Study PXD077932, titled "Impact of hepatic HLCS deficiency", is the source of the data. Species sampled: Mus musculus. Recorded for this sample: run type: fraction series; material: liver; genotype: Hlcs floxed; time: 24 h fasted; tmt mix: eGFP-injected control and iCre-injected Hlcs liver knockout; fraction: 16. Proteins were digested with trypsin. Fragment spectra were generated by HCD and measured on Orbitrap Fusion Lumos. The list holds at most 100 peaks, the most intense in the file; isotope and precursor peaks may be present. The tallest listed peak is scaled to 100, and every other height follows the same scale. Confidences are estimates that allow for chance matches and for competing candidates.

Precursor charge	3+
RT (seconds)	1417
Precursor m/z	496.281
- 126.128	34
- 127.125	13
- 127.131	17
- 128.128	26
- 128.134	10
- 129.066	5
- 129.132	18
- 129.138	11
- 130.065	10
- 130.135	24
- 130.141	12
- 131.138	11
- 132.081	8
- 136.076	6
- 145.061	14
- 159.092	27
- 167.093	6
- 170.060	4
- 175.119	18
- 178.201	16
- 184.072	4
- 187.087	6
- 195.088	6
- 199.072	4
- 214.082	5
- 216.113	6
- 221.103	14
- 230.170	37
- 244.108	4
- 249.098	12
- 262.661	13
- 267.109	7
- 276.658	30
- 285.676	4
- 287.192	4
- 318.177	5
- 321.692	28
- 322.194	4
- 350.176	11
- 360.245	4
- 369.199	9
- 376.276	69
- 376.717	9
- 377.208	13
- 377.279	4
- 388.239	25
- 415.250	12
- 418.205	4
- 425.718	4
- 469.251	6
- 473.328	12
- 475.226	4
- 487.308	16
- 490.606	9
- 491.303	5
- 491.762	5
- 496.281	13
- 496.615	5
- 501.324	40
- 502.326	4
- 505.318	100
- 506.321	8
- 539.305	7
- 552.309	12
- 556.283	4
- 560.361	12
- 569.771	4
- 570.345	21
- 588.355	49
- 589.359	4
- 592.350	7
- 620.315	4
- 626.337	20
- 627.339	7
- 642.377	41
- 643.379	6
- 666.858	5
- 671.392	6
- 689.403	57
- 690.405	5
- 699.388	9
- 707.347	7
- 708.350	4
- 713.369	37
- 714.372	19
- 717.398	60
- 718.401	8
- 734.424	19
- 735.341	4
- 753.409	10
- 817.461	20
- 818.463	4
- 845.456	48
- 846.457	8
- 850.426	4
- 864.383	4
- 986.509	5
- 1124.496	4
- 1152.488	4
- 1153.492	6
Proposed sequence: [TMT6plex]-GTLSEQHEK[TMT6plex]
Match confidence: 99%
Share of listed intensity explained: 68%
Backbone bonds with an ion: 8 of 8
Order not shown by the fragments: none
Ion assignments:
mz,ion
126.13,reporter
127.13,reporter
127.13,reporter
128.13,reporter
128.13,reporter
129.13,reporter
129.14,reporter
130.14,reporter
130.14,reporter
131.14,reporter
230.17,tag ion
249.10,internal-HE-H2O
267.11,internal-HE
287.19,b1+
321.69,y3++
322.19,y3++ iso1
360.25,a2+
376.28,y1+
376.72,y4-H2O++
377.21,y4-NH3++
377.28,y1+ iso1
388.24,b2+
473.33,a3+
487.31,y2-H2O+
490.61,p-NH3+++
491.76,b7++
496.28,p+++
496.62,p+++ iso1
501.32,b3+
502.33,b3+ iso1
505.32,y2+
506.32,y2+ iso1
556.28,b8++
560.36,a4+
570.35,b4-H2O+
588.36,b4+
589.36,b4+ iso1
642.38,y3+
643.38,y3+ iso1
689.40,a5+
690.41,a5+ iso1
699.39,b5-H2O+
717.40,b5+
718.40,b5+ iso1
753.41,y4-NH3+
817.46,a6+
818.46,a6+ iso1
845.46,b6+
846.46,b6+ iso1
986.51,y6+